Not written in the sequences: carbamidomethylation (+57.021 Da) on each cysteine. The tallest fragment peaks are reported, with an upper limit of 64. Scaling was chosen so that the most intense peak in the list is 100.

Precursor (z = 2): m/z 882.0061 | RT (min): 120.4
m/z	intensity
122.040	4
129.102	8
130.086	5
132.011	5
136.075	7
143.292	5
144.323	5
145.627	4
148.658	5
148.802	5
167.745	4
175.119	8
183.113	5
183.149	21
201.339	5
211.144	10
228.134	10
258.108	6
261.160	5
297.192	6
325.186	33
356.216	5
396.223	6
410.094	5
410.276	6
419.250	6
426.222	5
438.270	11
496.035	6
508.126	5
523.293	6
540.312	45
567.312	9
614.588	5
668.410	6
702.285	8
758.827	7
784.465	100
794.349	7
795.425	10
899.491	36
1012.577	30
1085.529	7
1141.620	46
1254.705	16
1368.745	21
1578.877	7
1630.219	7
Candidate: LAPLNLEIDPTIQAVR [confident, 99%]
PTMs: none | Calculated monoisotopic mass: 1761.9989 Da | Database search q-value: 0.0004 | Neutral mass: 1761.998 Da | Residues whose order the peaks leave open: L1-A2, P3-L4, P10-V15
Assignments:
* 784.465 = y7
* 1141.620 = y10
* 899.491 = y8
* 325.186 = int. PLN
* 1012.577 = y9
* 1368.745 = y12
* 183.149 = int. PL-28
* 1254.705 = y11
* 438.270 = int. PLNL
* 228.134 = int. LN
* 211.144 = int. PL
* 567.312 = int. PLNLE
* 175.119 = y1
* 1578.877 = y14
* 396.223 = int. APLN
* 356.216 = int. LEI

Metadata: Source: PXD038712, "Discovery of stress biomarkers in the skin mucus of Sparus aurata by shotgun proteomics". The sample material stems from Sparus aurata. Sample conditions: material: skin mucus; treatment: hypoxia. The digesting enzyme was trypsin. The peptides were measured on Q Exactive.